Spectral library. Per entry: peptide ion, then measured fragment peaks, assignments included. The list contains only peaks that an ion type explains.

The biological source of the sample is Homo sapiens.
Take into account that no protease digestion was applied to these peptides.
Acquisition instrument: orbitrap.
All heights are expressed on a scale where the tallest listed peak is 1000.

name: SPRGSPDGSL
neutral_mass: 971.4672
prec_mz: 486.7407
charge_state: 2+
productMz: [697.328,754.350,813.387,132.102,823.371,841.382,219.135,726.357,610.296,679.317,213.088,258.146,467.237,145.061,736.339,270.110,341.194,201.124,582.301,157.098,185.092,398.218,368.673,357.141,381.189,243.127,680.299,324.166]
RelativeIntensity: [1000,906,533,516,424,385,209,117,117,99,94,85,80,66,66,64,64,63,59,57,53,51,43,26,26,25,24,23]
assignment: ["b7","b8","a9","y1","b9-H2O","b9","y2","a8","internal PRGSPD","b7-H2O","internal PD","y3-H2O","b5-H2O","internal GS","b8-H2O","internal PDG","b3","y2-H2O","b6","a2","b2","b4","b8-H2O^2","internal GSPD","b4-NH3","b5^2","b7-NH3","b3-NH3"]
Confidence: confident